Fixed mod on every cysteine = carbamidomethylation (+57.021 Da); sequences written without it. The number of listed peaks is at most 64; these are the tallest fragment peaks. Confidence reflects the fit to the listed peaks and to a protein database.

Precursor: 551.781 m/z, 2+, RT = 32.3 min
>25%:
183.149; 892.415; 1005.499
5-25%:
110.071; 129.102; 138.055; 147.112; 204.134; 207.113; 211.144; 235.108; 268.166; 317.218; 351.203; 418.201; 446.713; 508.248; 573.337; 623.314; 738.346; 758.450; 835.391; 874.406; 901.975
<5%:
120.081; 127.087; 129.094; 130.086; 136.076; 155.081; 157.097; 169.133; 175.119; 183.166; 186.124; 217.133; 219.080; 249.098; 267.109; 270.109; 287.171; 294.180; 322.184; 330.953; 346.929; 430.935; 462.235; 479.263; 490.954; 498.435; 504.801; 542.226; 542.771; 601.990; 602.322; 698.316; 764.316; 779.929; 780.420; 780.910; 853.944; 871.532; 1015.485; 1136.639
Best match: PLGPDGSQGFK
Confidence: 0.99
Modifications: none | Molecular formula: C49H75N13O16 | Calculated monoisotopic mass: 1101.5455 Da | Intensity explained: 70% | Cleavages seen: 9 of 10 | From protein: SUZ RNA-binding domain-containing (SZRD1, Q7Z422) | Protein positions: 139-149 | Precursor neutral mass: 1101.547 Da
Explained peaks:
120.081 → imm F
127.087 → internal GP-CO
129.102 → y1-H2O
130.086 → y1-NH3
147.112 → y1
155.081 → internal GP
183.149 → a2
211.144 → b2
268.166 → b3
270.109 → internal GPD
294.180 → y2
351.203 → y3
418.201 → y8++
446.713 → y9++
462.235 → b5-H2O
479.263 → y4
542.771 → p-H2O++
623.314 → y6
738.346 → y7
835.391 → y8
874.406 → y9-H2O
892.415 → y9
1005.499 → y10

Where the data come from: The sample derives from Homo sapiens. The fragmentation method was HCD.